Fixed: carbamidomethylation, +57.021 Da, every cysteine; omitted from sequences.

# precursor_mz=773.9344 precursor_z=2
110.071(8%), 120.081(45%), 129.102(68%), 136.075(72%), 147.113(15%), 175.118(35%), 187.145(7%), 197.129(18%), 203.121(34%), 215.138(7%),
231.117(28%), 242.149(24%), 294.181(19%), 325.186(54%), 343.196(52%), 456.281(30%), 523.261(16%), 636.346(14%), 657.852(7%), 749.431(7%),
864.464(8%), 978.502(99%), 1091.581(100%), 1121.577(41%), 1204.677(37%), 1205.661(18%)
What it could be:
  LTQLINDLLNFSR (near certain, 99%)
Molecular formula: C69H115N19O21; Theoretical neutral mass: 1545.8515 Da; Precursor error: +1.8 ppm; Bonds covered: 9 of 12; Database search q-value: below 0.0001; Neutral mass: 1545.854 Da; Order not shown by the fragments: L1-T2, N10-S12
Assigned peaks: 120.081 is Imm-F; 175.118 is y1; 187.145 is a2; 197.129 is b2-18; 215.138 is b2; 242.149 is int QL; 325.186 is b3-18; 343.196 is b3; 456.281 is b4; 523.261 is y4; 636.346 is y5; 657.852 is y11-18^2; 749.431 is y6; 864.464 is y7; 978.502 is y8; 1091.581 is y9; 1204.677 is y10

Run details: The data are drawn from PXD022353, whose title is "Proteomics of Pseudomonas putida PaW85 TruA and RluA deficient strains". In terms of species, the sample is from Pseudomonas putida KT2440. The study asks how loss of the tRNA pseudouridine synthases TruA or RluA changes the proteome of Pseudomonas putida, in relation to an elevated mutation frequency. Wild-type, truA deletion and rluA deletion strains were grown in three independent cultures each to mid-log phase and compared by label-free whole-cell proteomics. The digestion used trypsin. Analysis was carried out on LTQ Orbitrap XL.